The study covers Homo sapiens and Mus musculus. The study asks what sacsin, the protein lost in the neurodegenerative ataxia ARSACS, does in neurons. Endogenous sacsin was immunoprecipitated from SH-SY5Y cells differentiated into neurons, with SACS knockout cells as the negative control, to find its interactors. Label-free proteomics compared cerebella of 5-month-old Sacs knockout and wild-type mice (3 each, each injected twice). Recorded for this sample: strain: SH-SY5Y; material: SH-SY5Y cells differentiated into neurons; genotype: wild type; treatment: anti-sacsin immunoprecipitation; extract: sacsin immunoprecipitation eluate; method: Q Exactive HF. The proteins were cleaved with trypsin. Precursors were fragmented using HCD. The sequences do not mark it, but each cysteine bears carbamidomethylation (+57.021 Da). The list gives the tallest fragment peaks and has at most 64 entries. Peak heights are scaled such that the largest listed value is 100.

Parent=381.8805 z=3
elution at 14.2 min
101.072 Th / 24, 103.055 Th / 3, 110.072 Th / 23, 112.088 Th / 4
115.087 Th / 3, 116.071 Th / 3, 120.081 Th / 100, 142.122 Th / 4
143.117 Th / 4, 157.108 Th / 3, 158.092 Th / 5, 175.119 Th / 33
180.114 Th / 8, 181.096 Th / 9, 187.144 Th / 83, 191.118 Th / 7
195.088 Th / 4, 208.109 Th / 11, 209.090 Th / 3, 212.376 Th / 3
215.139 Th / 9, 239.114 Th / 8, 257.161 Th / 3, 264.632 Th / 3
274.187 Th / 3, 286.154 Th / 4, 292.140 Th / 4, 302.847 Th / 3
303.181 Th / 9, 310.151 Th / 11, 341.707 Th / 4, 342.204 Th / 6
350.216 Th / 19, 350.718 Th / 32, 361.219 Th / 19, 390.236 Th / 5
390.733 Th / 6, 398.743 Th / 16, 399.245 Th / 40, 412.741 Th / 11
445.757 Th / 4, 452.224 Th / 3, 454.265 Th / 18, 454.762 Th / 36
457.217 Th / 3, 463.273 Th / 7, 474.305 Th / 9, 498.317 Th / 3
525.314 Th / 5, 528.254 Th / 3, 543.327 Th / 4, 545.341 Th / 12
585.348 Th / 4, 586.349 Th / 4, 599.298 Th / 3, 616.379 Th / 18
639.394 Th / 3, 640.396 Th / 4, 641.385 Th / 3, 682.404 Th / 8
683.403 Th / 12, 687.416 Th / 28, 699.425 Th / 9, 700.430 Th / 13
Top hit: FATHAAALSVR [almost certain]
Monoisotopic mass: 1142.6196 Da; Precursor mass error: +0.0 ppm; Precursor neutral mass: 1142.620 Da; Order not shown by the fragments: F1-T3
Peak annotations:
101.072 Th / 24 = unassigned, 103.055 Th / 3 = unassigned, 110.072 Th / 23 = imm(H), 112.088 Th / 4 = imm(R-NH3)
115.087 Th / 3 = unassigned, 116.071 Th / 3 = unassigned, 120.081 Th / 100 = imm(F), 142.122 Th / 4 = unassigned
143.117 Th / 4 = unassigned, 157.108 Th / 3 = y1-H2O, 158.092 Th / 5 = y1-NH3, 175.119 Th / 33 = y1
180.114 Th / 8 = unassigned, 181.096 Th / 9 = unassigned, 187.144 Th / 83 = unassigned, 191.118 Th / 7 = a2
195.088 Th / 4 = unassigned, 208.109 Th / 11 = unassigned, 209.090 Th / 3 = unassigned, 212.376 Th / 3 = unassigned
215.139 Th / 9 = unassigned, 239.114 Th / 8 = int. TH, 257.161 Th / 3 = y2-NH3, 264.632 Th / 3 = b5²⁺
274.187 Th / 3 = y2, 286.154 Th / 4 = unassigned, 292.140 Th / 4 = int. ATH-H2O, 302.847 Th / 3 = unassigned
303.181 Th / 9 = unassigned, 310.151 Th / 11 = int. ATH, 341.707 Th / 4 = unassigned, 342.204 Th / 6 = unassigned
350.216 Th / 19 = unassigned, 350.718 Th / 32 = unassigned, 361.219 Th / 19 = y3, 390.236 Th / 5 = unassigned
390.733 Th / 6 = unassigned, 398.743 Th / 16 = unassigned, 399.245 Th / 40 = unassigned, 412.741 Th / 11 = y8²⁺
445.757 Th / 4 = unassigned, 452.224 Th / 3 = unassigned, 454.265 Th / 18 = unassigned, 454.762 Th / 36 = unassigned
457.217 Th / 3 = b4, 463.273 Th / 7 = unassigned, 474.305 Th / 9 = y4, 498.317 Th / 3 = unassigned
525.314 Th / 5 = unassigned, 528.254 Th / 3 = b5, 543.327 Th / 4 = unassigned, 545.341 Th / 12 = y5
585.348 Th / 4 = unassigned, 586.349 Th / 4 = unassigned, 599.298 Th / 3 = b6, 616.379 Th / 18 = y6
639.394 Th / 3 = unassigned, 640.396 Th / 4 = unassigned, 641.385 Th / 3 = unassigned, 682.404 Th / 8 = unassigned
683.403 Th / 12 = unassigned, 687.416 Th / 28 = y7, 699.425 Th / 9 = unassigned, 700.430 Th / 13 = unassigned